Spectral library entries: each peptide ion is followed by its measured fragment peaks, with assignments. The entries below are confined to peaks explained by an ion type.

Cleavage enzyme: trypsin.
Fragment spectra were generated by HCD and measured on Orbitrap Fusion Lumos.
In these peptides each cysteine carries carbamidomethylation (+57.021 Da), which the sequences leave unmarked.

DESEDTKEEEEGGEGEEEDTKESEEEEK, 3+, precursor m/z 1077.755
<peaks>
- 129.102;0.939 y1-H2O
- 130.086;0.266 y1-NH3
- 147.113;0.367 y1
- 187.071;0.325 internal-EG
- 217.082;1.000 a2
- 230.150;0.258 internal-TK
- 241.082;0.267 internal-EE-H2O
- 245.077;0.799 b2
- 258.145;0.466 y2-H2O
- 259.093;0.297 internal-EE
- 276.156;0.451 y2
- 314.099;0.253 b3-H2O
- 332.109;0.502 b3
- 387.188;0.321 y3-H2O
- 405.199;0.246 y3
- 534.241;0.259 y4
- 554.754;0.213 y9^2+
- 663.285;0.170 y5
- 677.227;0.200 b6
- 732.307;0.307 y6-H2O
- 750.315;0.685 y6
- 834.343;0.213 y14^2+
- 861.349;0.316 y7-H2O
- 879.359;0.778 y7
- 916.353;0.170 b8-H2O
- 934.363;0.272 b8
- 1007.454;0.345 y8
- 1063.406;0.257 b9
- 1108.502;0.585 y9
- 1192.448;0.189 b10
- 1223.530;0.405 y10
- 1321.492;0.179 b11
- 1352.571;0.356 y11
- 1481.613;0.268 y12
- 1667.675;0.257 y14
</peaks>
Match confidence: 99%

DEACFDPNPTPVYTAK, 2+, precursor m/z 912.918
<peaks>
- 133.043;0.337 immonium C(cam)
- 136.076;0.156 immonium Y
- 147.113;0.188 y1
- 217.082;0.331 a2
- 218.151;0.233 y2
- 245.077;1.000 b2
- 316.114;0.367 b3
- 360.193;0.211 internal-PVY
- 423.134;0.263 internal-CFD
- 482.267;0.248 y4
- 678.385;0.824 y6
- 876.482;0.465 y8
- 1087.576;0.518 y10
</peaks>
Match confidence: 99%